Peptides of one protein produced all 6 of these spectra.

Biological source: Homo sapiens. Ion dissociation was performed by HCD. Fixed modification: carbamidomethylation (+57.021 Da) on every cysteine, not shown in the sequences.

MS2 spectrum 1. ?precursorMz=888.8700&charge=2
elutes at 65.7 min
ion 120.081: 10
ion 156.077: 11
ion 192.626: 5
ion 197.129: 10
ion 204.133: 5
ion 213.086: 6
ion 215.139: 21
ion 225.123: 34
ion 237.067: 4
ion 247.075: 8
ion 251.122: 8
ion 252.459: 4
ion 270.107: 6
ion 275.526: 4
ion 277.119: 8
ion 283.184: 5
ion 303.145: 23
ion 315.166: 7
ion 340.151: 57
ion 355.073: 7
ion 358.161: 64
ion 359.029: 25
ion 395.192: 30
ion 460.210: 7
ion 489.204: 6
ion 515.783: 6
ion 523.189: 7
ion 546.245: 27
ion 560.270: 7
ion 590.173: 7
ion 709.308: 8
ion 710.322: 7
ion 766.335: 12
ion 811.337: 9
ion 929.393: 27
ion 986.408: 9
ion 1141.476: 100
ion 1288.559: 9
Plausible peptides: {"ELDMFPDYGYGWFH": "confident, 99%"}
Interpreted peaks: 120.08 F immonium, 156.08 y1, 213.09 int PD, 215.14 a2, 225.12 b2-H2O, 247.08 int DM, 303.15 y2, 340.15 b3-H2O, 358.16 b3, 489.20 b4, 546.25 y4, 709.31 y5, 766.34 y6, 929.39 y7, 1141.48 y9, 1288.56 y10

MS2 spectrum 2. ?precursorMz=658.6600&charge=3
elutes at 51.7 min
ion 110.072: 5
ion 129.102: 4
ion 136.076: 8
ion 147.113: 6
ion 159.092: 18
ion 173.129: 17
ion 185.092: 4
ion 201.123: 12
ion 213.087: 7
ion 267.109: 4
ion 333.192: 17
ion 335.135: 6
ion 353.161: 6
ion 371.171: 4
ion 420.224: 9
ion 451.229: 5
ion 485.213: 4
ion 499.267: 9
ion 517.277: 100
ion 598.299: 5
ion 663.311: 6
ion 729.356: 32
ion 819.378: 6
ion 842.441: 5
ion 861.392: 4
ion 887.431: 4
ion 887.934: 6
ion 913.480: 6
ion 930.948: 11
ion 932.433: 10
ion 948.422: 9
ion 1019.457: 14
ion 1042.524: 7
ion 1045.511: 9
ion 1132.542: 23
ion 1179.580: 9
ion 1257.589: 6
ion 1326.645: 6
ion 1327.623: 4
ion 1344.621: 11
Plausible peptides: {"ISGYNLFHEAIPDPSWK": "probable, 90%"}
Interpreted peaks: 110.07 H immonium, 129.10 y1-H2O, 136.08 Y immonium, 147.11 y1, 159.09 W immonium, 173.13 a2, 185.09 int PS, 201.12 b2, 213.09 int PD, 267.11 int HE, 333.19 y2, 335.14 int GYN, 353.16 int PSW-H2O, 371.17 int PSW, 420.22 y3, 451.23 int HEAI, 485.21 int FHEA, 499.27 y4-H2O, 517.28 y4, 729.36 y6, 842.44 y7, 887.43 y15^2+, 887.93 y15^2+ isotope, 913.48 y8, 930.95 y16^2+, 1042.52 y9, 1132.54 b10, 1179.58 y10, 1326.65 y11

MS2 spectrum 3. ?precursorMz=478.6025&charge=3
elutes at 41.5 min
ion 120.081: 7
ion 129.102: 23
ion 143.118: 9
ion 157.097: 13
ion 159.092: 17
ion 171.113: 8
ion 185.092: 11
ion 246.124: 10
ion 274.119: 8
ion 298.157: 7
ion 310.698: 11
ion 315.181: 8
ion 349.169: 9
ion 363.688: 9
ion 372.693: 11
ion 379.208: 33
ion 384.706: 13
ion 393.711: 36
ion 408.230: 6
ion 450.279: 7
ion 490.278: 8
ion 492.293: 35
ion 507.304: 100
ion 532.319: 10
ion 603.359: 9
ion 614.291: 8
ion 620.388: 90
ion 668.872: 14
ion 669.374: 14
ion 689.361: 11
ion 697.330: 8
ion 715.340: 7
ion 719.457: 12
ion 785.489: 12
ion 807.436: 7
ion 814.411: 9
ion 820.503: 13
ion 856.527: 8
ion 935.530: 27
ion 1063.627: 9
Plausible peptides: {"PSWKDTVLGFRK": "confident, 99%"}
Interpreted peaks: 120.08 F immonium, 129.10 y1-H2O, 143.12 int LG-CO, 157.10 a2, 159.09 W immonium, 171.11 int LG, 185.09 b2, 246.12 int SW-CO, 274.12 int SW, 310.70 y5^2+, 315.18 int WK, 349.17 b6-H2O^2+, 450.28 y3, 490.28 y4-NH3, 507.30 y4, 532.32 y9^2+, 603.36 y5-NH3, 614.29 b5, 620.39 y5, 668.87 y11^2+, 669.37 y11^2+ isotope, 697.33 b6-H2O, 715.34 b6, 719.46 y6, 814.41 b7, 820.50 y7, 935.53 y8, 1063.63 y9

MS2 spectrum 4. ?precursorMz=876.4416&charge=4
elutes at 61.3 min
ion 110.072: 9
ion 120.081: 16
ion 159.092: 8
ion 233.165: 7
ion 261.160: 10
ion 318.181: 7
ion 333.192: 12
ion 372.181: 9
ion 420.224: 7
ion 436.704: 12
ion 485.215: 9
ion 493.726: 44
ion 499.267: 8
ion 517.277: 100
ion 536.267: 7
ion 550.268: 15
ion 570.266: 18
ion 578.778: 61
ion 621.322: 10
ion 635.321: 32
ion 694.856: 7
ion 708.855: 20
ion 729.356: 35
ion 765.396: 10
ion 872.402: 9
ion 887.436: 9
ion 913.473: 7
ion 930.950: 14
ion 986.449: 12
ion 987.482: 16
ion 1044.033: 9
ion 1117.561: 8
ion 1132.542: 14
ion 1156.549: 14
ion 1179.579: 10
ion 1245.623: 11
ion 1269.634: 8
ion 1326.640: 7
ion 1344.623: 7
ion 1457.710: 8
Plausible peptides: {"HVHSPNAENLGLFLISGYNLFHEAIPDPSWK": "confident, 99%"}
Interpreted peaks: 110.07 H immonium, 120.08 F immonium, 159.09 W immonium, 233.17 int LF-CO, 261.16 int LF, 318.18 int GLF, 333.19 y2, 372.18 b7^2+, 420.22 y3, 436.70 b8^2+, 485.22 b9-NH3^2+, 493.73 b9^2+, 499.27 y4-H2O, 517.28 y4, 550.27 b10^2+, 570.27 b11-NH3^2+, 578.78 b11^2+, 635.32 b12^2+, 708.86 b13^2+, 729.36 y6, 765.40 b14^2+, 872.40 b8, 887.44 y15^2+, 913.47 y8, 930.95 y16^2+, 986.45 b9, 987.48 y17^2+, 1044.03 y18^2+, 1117.56 y19^2+, 1156.55 b11, 1179.58 y10, 1269.63 b12, 1326.64 y11

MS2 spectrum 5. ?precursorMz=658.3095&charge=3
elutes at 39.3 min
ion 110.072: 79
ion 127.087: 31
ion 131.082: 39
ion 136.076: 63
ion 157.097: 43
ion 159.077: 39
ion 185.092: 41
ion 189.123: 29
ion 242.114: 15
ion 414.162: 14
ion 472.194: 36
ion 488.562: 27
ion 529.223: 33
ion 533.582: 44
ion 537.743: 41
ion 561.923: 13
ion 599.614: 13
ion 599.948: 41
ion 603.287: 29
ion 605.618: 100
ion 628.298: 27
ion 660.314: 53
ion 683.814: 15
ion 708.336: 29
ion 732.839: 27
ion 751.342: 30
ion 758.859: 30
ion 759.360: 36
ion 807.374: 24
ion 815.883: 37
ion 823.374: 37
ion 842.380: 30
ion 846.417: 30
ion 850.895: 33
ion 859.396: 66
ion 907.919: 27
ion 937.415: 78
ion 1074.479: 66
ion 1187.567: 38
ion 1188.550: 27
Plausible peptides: {"TGPSNTEVIHNYGHGGYGL": "confident, 99%"}
Interpreted peaks: 110.07 H immonium, 131.08 a2, 136.08 Y immonium, 157.10 int PS-CO, 159.08 b2, 185.09 int PS, 189.12 y2, 242.11 int GPS, 472.19 int HNYG, 529.22 y10-NH3^2+, 537.74 y10^2+, 603.29 y6, 605.62 y17^3+, 628.30 int PSNTEV, 660.31 y7, 708.34 y13^2+, 758.86 y14^2+, 759.36 y14^2+ isotope, 807.37 y15-NH3^2+, 815.88 y15^2+, 823.37 y8, 850.90 y16-NH3^2+, 859.40 y16^2+, 907.92 y17^2+, 937.42 y9, 1074.48 y10, 1187.57 y11

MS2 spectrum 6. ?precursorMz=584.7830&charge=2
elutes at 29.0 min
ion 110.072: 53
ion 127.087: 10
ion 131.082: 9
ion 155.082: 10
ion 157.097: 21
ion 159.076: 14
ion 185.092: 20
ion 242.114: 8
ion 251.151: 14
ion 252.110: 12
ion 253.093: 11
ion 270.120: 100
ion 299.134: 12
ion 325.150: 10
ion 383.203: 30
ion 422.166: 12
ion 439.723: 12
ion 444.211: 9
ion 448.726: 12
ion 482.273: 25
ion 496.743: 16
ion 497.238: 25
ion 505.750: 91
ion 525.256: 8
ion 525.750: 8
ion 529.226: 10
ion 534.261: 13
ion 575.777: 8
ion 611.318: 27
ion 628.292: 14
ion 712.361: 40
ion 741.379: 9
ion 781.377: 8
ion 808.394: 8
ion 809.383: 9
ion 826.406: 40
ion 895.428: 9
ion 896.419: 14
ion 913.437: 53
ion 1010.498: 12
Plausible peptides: {"TGPSNTEVIHN": "confident, 99%"}
Interpreted peaks: 110.07 H immonium, 127.09 int GP-CO, 131.08 a2, 155.08 int GP, 157.10 int PS-CO, 159.08 b2, 185.09 int PS, 242.11 int GPS, 251.15 int IH, 252.11 y2-H2O, 253.09 y2-NH3, 270.12 y2, 299.13 int PSN, 325.15 b4-H2O, 383.20 y3, 444.21 int NTEV, 482.27 y4, 496.74 y9-H2O^2+, 497.24 y9-NH3^2+, 505.75 y9^2+, 525.26 y10-H2O^2+, 525.75 y10-NH3^2+, 529.23 int PSNTE, 534.26 y10^2+, 575.78 prec-H2O^2+, 611.32 y5, 628.29 int PSNTEV, 712.36 y6, 808.39 y7-H2O, 809.38 y7-NH3, 826.41 y7, 895.43 y8-H2O, 896.42 y8-NH3, 913.44 y8, 1010.50 y9

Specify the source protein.
D-amino-acid oxidase (DAO, P14920).

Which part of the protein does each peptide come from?
HVHSPNAENLGLFLISGYNLFHEAIPDPSWK (78-108), ISGYNLFHEAIPDPSWK (92-108), PSWKDTVLGFRK (105-116), ELDMFPDYGYGWFH (121-134), TGPSNTEVIHN (298-308), TGPSNTEVIHNYGHGGYGL (298-316).

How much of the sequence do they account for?
Out of 347 residues, 72; that is 21%.